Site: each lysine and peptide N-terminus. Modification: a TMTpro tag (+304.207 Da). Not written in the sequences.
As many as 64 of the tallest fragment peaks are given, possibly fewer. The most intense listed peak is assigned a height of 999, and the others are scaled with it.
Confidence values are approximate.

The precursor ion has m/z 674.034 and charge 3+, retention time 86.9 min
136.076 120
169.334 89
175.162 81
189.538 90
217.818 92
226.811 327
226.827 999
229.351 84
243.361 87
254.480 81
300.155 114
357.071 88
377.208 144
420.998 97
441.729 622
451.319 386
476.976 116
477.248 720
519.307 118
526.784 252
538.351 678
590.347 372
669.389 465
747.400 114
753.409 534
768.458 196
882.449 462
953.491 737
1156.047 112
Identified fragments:
  451.319 y1 +K
  538.351 y2 +S
  669.389 y3 +M
  768.458 y4 +V
  519.307 b2 +VD
  590.347 b3 +A
  753.409 b4 +Y
  882.449 b5 +E
  953.491 b6 +A
  300.155 int EAV
  136.076 imm(Y)
Sequences that fit: {"VDAYEAVEAVMSK": "99%"}
Elemental formula: C77[13C]14H148N16[15N]4O28S
Share of listed intensity explained: 50%
Backbone bonds with an ion: 9 of 12
Source protein: Protease (Bd2692, Q6MJS6)
Taxon: Bdellovibrio bacteriovorus
Residues whose order the peaks leave open: V1-D2, V7-A9

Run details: Sampled organism(s): Bdellovibrio bacteriovorus HD100. Conditions of this sample: strain: HD100 and K-12 MG1655; material: cell pellet; genotype: wild type; medium: Ca/HEPES buffer. Proteolysis was carried out with trypsin. Acquired on Orbitrap Fusion Lumos.